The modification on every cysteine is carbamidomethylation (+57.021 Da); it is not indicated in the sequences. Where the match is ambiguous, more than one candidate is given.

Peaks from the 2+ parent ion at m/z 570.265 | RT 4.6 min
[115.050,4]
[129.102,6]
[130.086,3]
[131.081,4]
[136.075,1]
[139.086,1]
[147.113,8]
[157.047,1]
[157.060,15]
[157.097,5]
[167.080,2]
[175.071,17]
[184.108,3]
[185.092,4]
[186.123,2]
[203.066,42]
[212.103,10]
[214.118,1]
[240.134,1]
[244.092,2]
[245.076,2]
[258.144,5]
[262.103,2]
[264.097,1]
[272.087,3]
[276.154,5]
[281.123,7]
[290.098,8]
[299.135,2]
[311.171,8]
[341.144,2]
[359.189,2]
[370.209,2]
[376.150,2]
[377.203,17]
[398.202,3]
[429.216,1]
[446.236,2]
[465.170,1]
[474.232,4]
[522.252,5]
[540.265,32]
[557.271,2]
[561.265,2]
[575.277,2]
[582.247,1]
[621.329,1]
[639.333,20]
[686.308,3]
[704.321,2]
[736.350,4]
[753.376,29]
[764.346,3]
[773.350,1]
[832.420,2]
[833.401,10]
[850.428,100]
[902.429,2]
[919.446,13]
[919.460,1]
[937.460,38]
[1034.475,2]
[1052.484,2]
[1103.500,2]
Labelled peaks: y1 +K = 147.113; y2 +E = 276.154; y3 +T = 377.203; y4 +Y = 540.265; y5 +V = 639.333; y6 +N = 753.376; y7 +P = 850.428; y8 +S = 937.460; y9 +D = 1052.484; b2 +SD = 203.066; b3 +S = 290.098; y1-H2O = 129.102; y1-NH3 = 130.086; y2-H2O = 258.144; y3-H2O = 359.189; y4-H2O = 522.252; y5-H2O = 621.329; y6-NH3 = 736.350; y7-H2O = 832.420; y7-NH3 = 833.401; y8-H2O = 919.446; y9-H2O = 1034.475; b3-H2O = 272.087; b6-H2O = 582.247; a2 = 175.071; a3 = 262.103; internal SP-CO = 157.097; internal SP-H2O = 167.080; internal PN-CO = 184.108; internal SP = 185.092; internal NV-CO = 186.123; internal PN = 212.103; internal NV = 214.118; internal SPN-H2O = 281.123; internal SPN = 299.135; internal PNV = 311.171; internal SPNV = 398.202; internal PNVY = 474.232; internal PNVYT = 575.277; internal PNVYTE = 704.321; Imm-Y = 136.075
First choice: SDSPNVYTEK (very strong)
Mods: none
Molecular formula: C48H74N12O20
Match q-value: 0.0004
Precursor neutral mass: 1138.515 Da

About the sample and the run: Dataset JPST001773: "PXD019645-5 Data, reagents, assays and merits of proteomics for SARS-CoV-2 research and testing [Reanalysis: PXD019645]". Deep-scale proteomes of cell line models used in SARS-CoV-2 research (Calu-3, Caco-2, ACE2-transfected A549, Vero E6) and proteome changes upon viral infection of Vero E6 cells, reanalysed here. Proteins were subjected to digestion with trypsin. Data were collected on Orbitrap Fusion Lumos.